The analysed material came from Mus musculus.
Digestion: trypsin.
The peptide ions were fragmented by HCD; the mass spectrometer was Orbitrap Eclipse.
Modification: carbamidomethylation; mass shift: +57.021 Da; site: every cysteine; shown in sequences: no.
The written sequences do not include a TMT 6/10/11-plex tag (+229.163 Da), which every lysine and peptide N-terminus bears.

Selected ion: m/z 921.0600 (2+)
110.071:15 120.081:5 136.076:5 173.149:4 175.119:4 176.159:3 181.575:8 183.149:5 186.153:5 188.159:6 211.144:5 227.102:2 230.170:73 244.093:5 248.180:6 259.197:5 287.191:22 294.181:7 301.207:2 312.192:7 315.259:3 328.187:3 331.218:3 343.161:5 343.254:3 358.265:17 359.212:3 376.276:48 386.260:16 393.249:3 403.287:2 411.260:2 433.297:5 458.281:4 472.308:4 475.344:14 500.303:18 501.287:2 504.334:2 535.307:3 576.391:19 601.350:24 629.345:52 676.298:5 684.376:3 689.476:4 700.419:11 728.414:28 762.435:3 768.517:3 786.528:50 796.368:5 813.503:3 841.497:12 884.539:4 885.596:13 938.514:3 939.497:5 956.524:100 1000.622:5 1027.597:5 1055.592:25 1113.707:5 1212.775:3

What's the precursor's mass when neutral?
Taking the proton mass 1.00728 off the m/z and then multiplying by 2 gives 1840.105 Da.

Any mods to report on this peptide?
No reportable modification.

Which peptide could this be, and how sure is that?
  GVNEVLDVPLTVK (very strong, 99%)

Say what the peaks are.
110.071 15 none
120.081 5 none
136.076 5 none
173.149 4 none
175.119 4 none
176.159 3 none
181.575 8 none
183.149 5 int PL-CO
186.153 5 none
188.159 6 none
211.144 5 int PL
227.102 2 none
230.170 73 cleaved tag
244.093 5 int NE
248.180 6 none
259.197 5 a1
287.191 22 b1
294.181 7 int PLT-H2O
301.207 2 none
312.192 7 int PLT
315.259 3 none
328.187 3 int VLD
331.218 3 none
343.161 5 int VNE
343.254 3 none
358.265 17 a2
359.212 3 none
376.276 48 y1
386.260 16 b2
393.249 3 none
403.287 2 none
411.260 2 int VPLT
433.297 5 none
458.281 4 none
472.308 4 a3
475.344 14 y2
500.303 18 b3
501.287 2 none
504.334 2 none
535.307 3 none
576.391 19 y3
601.350 24 a4
629.345 52 b4
676.298 5 none
684.376 3 none
689.476 4 y4
700.419 11 a5
728.414 28 b5
762.435 3 none
768.517 3 y5-H2O
786.528 50 y5
796.368 5 none
813.503 3 a6
841.497 12 b6
884.539 4 none
885.596 13 y6
938.514 3 b7-H2O
939.497 5 b7-NH3
956.524 100 b7
1000.622 5 y7
1027.597 5 a8
1055.592 25 b8
1113.707 5 y8
1212.775 3 y9